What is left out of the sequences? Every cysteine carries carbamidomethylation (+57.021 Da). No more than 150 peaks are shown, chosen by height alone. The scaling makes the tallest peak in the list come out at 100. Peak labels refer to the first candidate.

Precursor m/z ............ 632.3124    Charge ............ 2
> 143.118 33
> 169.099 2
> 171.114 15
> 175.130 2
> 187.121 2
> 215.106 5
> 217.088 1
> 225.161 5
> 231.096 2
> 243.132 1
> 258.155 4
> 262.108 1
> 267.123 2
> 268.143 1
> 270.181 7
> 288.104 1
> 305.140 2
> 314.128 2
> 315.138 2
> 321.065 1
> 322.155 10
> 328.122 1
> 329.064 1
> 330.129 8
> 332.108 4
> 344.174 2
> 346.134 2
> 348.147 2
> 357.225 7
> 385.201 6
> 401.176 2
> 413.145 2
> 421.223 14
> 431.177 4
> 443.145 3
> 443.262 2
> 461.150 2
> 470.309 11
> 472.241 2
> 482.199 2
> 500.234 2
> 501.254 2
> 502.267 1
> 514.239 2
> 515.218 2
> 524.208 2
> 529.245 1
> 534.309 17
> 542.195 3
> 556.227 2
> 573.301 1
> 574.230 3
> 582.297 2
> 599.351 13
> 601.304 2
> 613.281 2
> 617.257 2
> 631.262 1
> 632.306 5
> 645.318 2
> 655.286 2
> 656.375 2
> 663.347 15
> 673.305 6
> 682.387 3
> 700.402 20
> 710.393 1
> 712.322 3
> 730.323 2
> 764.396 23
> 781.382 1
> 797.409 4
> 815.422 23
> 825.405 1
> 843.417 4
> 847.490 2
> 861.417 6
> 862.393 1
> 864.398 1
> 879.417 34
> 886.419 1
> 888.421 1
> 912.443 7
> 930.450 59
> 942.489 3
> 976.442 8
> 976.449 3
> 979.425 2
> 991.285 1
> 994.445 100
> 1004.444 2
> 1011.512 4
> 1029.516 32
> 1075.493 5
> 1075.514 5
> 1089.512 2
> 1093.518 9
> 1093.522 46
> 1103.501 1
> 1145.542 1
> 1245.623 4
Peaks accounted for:
mz,ion
322.155,y2
421.223,y3
534.309,y4
663.347,y5
764.396,y6
879.417,y7
994.445,y8
1093.518,y9
171.114,b2
270.181,b3
500.234,b5
730.323,b7
843.417,b8
1089.512,b10
258.155,y2-CH4SO
357.225,y3-CH4SO
470.309,y4-CH4SO
599.351,y5-CH4SO
700.402,y6-CH4SO
815.422,y7-CH4SO
861.417,y7-H2O
862.393,y7-NH3
930.450,y8-CH4SO
976.442,y8-H2O
1029.516,y9-CH4SO
1075.514,y9-H2O
712.322,b7-H2O
825.405,b8-H2O
143.118,a2
472.241,a5
231.096,internal TE
243.132,internal EL
330.129,internal VDD
332.108,internal DDT
431.177,internal VDDT
461.150,internal DDTE
Ranked matches:
  GIVDDTELVM(ox)R (99%)
Modifications: oxidation on M10
Formula: C52H90N14O20S
Calculated monoisotopic mass: 1262.6177 Da
Precursor mass error: -5.9 ppm
Share of listed intensity explained: 72%
Bond coverage: 9 of 10
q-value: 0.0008
Observed mass: 1262.610 Da
Residues whose order the peaks leave open: G1-I2

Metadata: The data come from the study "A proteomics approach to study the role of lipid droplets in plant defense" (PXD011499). The material is from Arabidopsis thaliana. The sample: material: leaf lipid droplets. The proteins had been digested by trypsin. Tandem mass spectra were obtained on TripleTOF 5600.